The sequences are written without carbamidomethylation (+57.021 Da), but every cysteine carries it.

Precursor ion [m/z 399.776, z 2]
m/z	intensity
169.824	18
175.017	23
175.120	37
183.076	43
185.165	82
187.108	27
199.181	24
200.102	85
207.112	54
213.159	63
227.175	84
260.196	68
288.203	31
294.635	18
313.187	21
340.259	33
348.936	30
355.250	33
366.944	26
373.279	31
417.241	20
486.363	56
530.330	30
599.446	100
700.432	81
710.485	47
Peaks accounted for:
260.196  y2 +LK
373.279  y3 +L
486.363  y4 +L
599.446  y5 +L
200.102  b2 +AQ
313.187  b3 +L
710.485  y6-NH3
183.076  b2-NH3
340.259  internal LLL
Best match: AQLLLLK
Confidence: fairly confident, 90%
Other contenders: n/a
Modified residues: none
Share of listed intensity explained: 42%
Bond coverage: 4 of 6
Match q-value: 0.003
Residues whose order the peaks leave open: A1-Q2, L6-K7

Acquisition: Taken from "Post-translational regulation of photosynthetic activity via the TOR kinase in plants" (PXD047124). The sample material stems from Nicotiana benthamiana. The sample: material: leaf; treatment: biotin labelling; extract: streptavidin enrichment of biotinylated proteins. Digestion was done with trypsin. Measured on Q Exactive (HCD).